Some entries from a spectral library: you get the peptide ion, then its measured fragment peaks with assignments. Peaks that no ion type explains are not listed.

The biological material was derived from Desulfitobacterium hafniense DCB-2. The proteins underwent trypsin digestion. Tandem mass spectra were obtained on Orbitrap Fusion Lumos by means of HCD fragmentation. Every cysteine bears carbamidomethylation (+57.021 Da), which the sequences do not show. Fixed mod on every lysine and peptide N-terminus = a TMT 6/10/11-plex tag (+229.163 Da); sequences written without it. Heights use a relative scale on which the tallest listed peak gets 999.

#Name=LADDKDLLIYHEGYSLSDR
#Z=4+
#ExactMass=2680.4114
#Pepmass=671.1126
m/e,Height,Ion
110.072,449,immonium H
136.076,297,immonium Y
158.093,46,y1-NH3
175.120,280,y1
230.171,999,intact tag
239.115,48,HE-CO internal
249.099,35,HE-H2O internal
267.110,75,HE internal
273.136,37,YH-CO internal
301.131,78,YH internal
308.126,32,GYS internal
343.256,60,b1
360.153,49,y3-NH3
377.179,32,y3
430.174,36,YHE internal
490.264,37,y4
501.308,37,b5++
529.320,115,b3
532.246,70,y9++
558.821,784,b6++
577.296,118,y5
615.363,578,b7++
644.348,98,b4
728.448,481,b9++
740.360,85,y6
797.381,523,y7
809.980,165,b10++
908.413,90,y8-H2O
926.424,458,y8
1063.484,189,y9
1226.547,109,y10
ID confidence: 0.99

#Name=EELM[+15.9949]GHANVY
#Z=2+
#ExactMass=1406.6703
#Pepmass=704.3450
m/e,Height,Ion
110.072,917,immonium H
230.171,176,intact tag
266.126,39,GHA internal
281.151,33,y2
323.147,57,HAN internal
331.219,86,a1
359.214,178,b1
380.168,34,GHAN internal
460.262,152,a2
462.727,40,b6-H2O++
471.733,492,b6++
488.257,495,b2
507.252,196,b7++
564.273,206,b8++
573.347,154,a3
601.341,521,b3
684.379,344,b4-CH4SO
741.400,999,b5-CH4SO
748.376,403,b4
787.388,36,b5-H2O
805.398,477,b5
878.459,90,b6-CH4SO
942.456,45,b6
949.496,38,b7-CH4SO
ID confidence: 0.99